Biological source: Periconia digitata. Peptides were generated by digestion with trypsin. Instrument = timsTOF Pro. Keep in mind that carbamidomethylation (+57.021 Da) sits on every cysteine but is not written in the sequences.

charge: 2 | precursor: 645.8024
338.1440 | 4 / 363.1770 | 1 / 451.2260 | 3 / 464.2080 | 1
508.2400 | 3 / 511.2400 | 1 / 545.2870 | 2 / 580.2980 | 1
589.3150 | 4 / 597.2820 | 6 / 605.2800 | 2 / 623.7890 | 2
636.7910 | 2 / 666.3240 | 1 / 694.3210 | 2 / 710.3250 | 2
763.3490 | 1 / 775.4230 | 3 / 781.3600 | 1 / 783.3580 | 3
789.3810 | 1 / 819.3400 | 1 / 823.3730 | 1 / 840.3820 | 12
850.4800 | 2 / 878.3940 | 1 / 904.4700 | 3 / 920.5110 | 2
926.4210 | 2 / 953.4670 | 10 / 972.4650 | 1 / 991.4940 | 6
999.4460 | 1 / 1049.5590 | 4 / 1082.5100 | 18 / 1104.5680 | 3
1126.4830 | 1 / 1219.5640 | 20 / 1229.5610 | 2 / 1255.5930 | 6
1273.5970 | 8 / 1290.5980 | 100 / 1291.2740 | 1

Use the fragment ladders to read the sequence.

The uncharged mass of the precursor at m/z 645.8024 (2+) is 1289.590 Da.

For the y series, read from the C-terminus and start from water plus a proton (19.018):
y ion 597.2820: +578.2642 = a gap, left open
y ion 783.3580: +186.0760 = W
y ion 840.3820: +57.0240 = G
y ion 953.4670: +113.0850 = L/I
y ion 1082.5100: +129.0430 = E
y ion 1219.5640: +137.0540 = H
Difference between MH+ and the last y ion: 71.03 = A

b ions: N-terminus first, starting mass one proton (1.007):
b ion 338.1440: +337.1367 = a gap, left open
b ion 451.2260: +113.0820 = L/I
b ion 508.2400: +57.0140 = G
b ion 694.3210: +186.0810 = W
b ion 781.3600: +87.0390 = S
What remains between the final b ion and the whole peptide (MH+, less water)? 491.23 = a gap, left open

From these steps alone: AHELGWS[gap 491.23]. L is written for L/I.

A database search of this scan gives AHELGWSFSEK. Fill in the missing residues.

- FSEK: calculated 491.238, observed 491.23
The whole peptide comes to 1289.604 Da, against 1289.590 measured.

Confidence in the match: 99%
Ions assigned: 338.1440 b3, 451.2260 b4, 508.2400 b5, 597.2820 y5, 636.7910 parent-18^2+, 694.3210 b6, 763.3490 b7-18, 781.3600 b7, 783.3580 y6, 840.3820 y7, 953.4670 y8, 1082.5100 y9, 1126.4830 b10-18, 1219.5640 y10, 1290.5980 parent